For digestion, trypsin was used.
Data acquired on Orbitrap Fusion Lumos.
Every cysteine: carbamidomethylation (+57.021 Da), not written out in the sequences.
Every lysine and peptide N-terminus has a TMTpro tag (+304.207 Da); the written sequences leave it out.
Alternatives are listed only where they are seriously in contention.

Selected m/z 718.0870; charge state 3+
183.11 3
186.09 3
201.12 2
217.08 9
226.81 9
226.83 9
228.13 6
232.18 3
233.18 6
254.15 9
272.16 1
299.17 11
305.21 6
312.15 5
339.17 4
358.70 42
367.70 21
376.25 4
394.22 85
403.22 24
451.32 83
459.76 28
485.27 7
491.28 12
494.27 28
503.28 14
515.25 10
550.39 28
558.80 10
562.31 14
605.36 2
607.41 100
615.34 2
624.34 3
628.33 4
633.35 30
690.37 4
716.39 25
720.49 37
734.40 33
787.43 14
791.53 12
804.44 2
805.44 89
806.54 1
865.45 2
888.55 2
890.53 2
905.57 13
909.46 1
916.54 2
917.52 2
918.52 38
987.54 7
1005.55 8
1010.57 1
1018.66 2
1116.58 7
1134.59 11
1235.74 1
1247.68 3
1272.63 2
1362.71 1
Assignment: ADAATAISELNALGVK
Confidence: 99%
Alternative assignments: none in contention
Modifications: only the fixed ones
Elemental formula: C82[13C]14H164N20[15N]4O30
Matched intensity: 66%
Bond coverage: 15 of 15
Neutral mass: 2151.239 Da
Order taken from the database: none
Peak identities:
183.11 3 int. IS-H2O
186.09 3 int. NA
201.12 2 int. IS
217.08 9 int. SE
226.81 9 none
226.83 9 none
228.13 6 int. LN
232.18 3 none
233.18 6 none
254.15 9 int. AIS-H2O
272.16 1 int. AIS
299.17 11 int. LNA
305.21 6 tag ion
312.15 5 none
339.17 4 none
358.70 42 none
367.70 21 none
376.25 4 b1
394.22 85 none
403.22 24 none
451.32 83 y1
459.76 28 none
485.27 7 none
491.28 12 b2
494.27 28 none
503.28 14 none
515.25 10 none
550.39 28 y2
558.80 10 none
562.31 14 b3
605.36 2 a4
607.41 100 y3
615.34 2 b4-H2O
624.34 3 none
628.33 4 none
633.35 30 b4
690.37 4 none
716.39 25 b5-H2O
720.49 37 y4
734.40 33 b5
787.43 14 b6-H2O
791.53 12 y5
804.44 2 none
805.44 89 b6
806.54 1 none
865.45 2 none
888.55 2 y6-NH3
890.53 2 a7
905.57 13 y6
909.46 1 none
916.54 2 none
917.52 2 none
918.52 38 b7
987.54 7 b8-H2O
1005.55 8 b8
1010.57 1 none
1018.66 2 y7
1116.58 7 b9-H2O
1134.59 11 b9
1235.74 1 none
1247.68 3 b10
1272.63 2 none
1362.71 1 none